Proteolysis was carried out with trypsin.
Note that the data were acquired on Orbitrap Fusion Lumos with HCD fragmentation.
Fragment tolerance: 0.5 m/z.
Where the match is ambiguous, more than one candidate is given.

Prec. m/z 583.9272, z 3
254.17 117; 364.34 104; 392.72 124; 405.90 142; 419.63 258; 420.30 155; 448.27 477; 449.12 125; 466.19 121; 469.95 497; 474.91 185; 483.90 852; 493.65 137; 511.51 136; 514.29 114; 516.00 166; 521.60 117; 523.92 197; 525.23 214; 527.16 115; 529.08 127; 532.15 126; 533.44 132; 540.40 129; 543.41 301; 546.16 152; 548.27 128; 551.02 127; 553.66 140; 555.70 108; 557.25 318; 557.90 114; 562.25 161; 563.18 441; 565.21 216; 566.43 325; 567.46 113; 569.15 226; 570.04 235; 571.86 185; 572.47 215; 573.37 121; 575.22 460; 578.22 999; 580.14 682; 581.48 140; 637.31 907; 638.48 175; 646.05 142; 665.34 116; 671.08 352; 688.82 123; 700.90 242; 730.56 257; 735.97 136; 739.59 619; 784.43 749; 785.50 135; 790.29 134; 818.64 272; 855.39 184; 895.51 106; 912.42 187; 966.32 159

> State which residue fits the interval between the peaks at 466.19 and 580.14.
Here the gap is 113.95, a match for asparagine (N) with its residue mass of 114.04.

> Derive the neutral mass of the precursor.
1748.760 Da, from (m/z − 1.00728) × 3.

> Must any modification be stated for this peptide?
Yes. Modification list: carbamidomethylation on C16.

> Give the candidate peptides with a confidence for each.
GGGTHRSGQGAFGNMC[Carbamidomethyl]R
Probability: 0.99
Lower-ranked matches: none in contention

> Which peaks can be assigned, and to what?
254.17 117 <unassigned>; 364.34 104 <unassigned>; 392.72 124 <unassigned>; 405.90 142 <unassigned>; 419.63 258 <unassigned>; 420.30 155 <unassigned>; 448.27 477 <b_10++ or y_3-H2O>; 449.12 125 <unassigned>; 466.19 121 <y_3>; 469.95 497 <unassigned>; 474.91 185 <unassigned>; 483.90 852 <b_11++>; 493.65 137 <unassigned>; 511.51 136 <unassigned>; 514.29 114 <unassigned>; 516.00 166 <unassigned>; 521.60 117 <unassigned>; 523.92 197 <unassigned>; 525.23 214 <unassigned>; 527.16 115 <unassigned>; 529.08 127 <unassigned>; 532.15 126 <unassigned>; 533.44 132 <unassigned>; 540.40 129 <unassigned>; 543.41 301 <unassigned>; 546.16 152 <unassigned>; 548.27 128 <b_6-H2O or b_12-H2O++>; 551.02 127 <unassigned>; 553.66 140 <unassigned>; 555.70 108 <unassigned>; 557.25 318 <b_12++>; 557.90 114 <unassigned>; 562.25 161 <y_4-H2O>; 563.18 441 <unassigned>; 565.21 216 <unassigned>; 566.43 325 <b_6>; 567.46 113 <b_6 iso1>; 569.15 226 <unassigned>; 570.04 235 <unassigned>; 571.86 185 <unassigned>; 572.47 215 <unassigned>; 573.37 121 <unassigned>; 575.22 460 <unassigned>; 578.22 999 <p-H2O+++>; 580.14 682 <y_4>; 581.48 140 <unassigned>; 637.31 907 <y_5>; 638.48 175 <y_5 iso1>; 646.05 142 <unassigned>; 665.34 116 <unassigned>; 671.08 352 <y_12++>; 688.82 123 <unassigned>; 700.90 242 <unassigned>; 730.56 257 <unassigned>; 735.97 136 <unassigned>; 739.59 619 <y_13++>; 784.43 749 <y_6>; 785.50 135 <y_6 iso1>; 790.29 134 <y_14++>; 818.64 272 <y_15++>; 855.39 184 <y_7>; 895.51 106 <b_10>; 912.42 187 <y_8>; 966.32 159 <unassigned>

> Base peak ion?
That's p-H2O+++ at m/z 578.22, in other words the whole peptide after loss of water.

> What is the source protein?
Large ribosomal subunit protein uL4 (rpl-4, O02056), residues 80 to 96.